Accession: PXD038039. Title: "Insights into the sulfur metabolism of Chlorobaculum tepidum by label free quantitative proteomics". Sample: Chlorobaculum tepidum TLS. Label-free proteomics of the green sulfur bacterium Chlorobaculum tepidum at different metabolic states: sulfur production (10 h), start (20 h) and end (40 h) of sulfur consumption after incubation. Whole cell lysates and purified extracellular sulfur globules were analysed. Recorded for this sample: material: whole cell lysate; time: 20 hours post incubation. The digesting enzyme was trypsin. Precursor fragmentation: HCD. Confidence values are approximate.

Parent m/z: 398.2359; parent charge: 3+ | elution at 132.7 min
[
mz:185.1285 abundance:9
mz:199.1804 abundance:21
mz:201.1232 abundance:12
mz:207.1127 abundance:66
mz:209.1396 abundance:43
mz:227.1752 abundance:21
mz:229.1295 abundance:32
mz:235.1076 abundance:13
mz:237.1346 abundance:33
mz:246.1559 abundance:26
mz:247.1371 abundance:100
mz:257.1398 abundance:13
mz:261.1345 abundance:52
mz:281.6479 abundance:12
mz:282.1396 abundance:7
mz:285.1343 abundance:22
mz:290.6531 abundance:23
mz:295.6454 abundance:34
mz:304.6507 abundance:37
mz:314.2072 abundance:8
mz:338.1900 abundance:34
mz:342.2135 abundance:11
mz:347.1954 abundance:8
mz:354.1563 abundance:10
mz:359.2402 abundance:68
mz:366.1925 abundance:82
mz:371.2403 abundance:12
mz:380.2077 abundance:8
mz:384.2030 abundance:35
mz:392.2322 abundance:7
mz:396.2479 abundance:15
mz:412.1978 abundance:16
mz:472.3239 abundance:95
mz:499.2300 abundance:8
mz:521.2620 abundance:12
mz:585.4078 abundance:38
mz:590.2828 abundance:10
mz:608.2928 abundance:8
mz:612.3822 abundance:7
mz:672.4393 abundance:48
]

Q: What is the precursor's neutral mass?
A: Taking the proton mass 1.00728 off the m/z and then multiplying by 3 gives 1191.686 Da.

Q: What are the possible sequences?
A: HVFHSLLIAR
Match confidence: 99%
Alternatives: -

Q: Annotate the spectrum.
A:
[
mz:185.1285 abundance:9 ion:int IA
mz:199.1804 abundance:21 ion:int LL-CO
mz:201.1232 abundance:12 ion:int SL
mz:207.1127 abundance:66 ion:?
mz:209.1396 abundance:43 ion:a2
mz:227.1752 abundance:21 ion:int LL
mz:229.1295 abundance:32 ion:y2-NH3
mz:235.1076 abundance:13 ion:?
mz:237.1346 abundance:33 ion:b2
mz:246.1559 abundance:26 ion:y2
mz:247.1371 abundance:100 ion:?
mz:257.1398 abundance:13 ion:int FH-CO
mz:261.1345 abundance:52 ion:b4^2
mz:281.6479 abundance:12 ion:?
mz:282.1396 abundance:7 ion:?
mz:285.1343 abundance:22 ion:int FH
mz:290.6531 abundance:23 ion:?
mz:295.6454 abundance:34 ion:b5-H2O^2
mz:304.6507 abundance:37 ion:b5^2
mz:314.2072 abundance:8 ion:int SLL
mz:338.1900 abundance:34 ion:?
mz:342.2135 abundance:11 ion:y3-NH3
mz:347.1954 abundance:8 ion:?
mz:354.1563 abundance:10 ion:?
mz:359.2402 abundance:68 ion:y3
mz:366.1925 abundance:82 ion:b3-H2O
mz:371.2403 abundance:12 ion:?
mz:380.2077 abundance:8 ion:?
mz:384.2030 abundance:35 ion:b3
mz:392.2322 abundance:7 ion:p-H2O^3
mz:396.2479 abundance:15 ion:y7-H2O^2
mz:412.1978 abundance:16 ion:?
mz:472.3239 abundance:95 ion:y4
mz:499.2300 abundance:8 ion:?
mz:521.2620 abundance:12 ion:b4
mz:585.4078 abundance:38 ion:y5
mz:590.2828 abundance:10 ion:b5-H2O
mz:608.2928 abundance:8 ion:b5
mz:612.3822 abundance:7 ion:?
mz:672.4393 abundance:48 ion:y6
]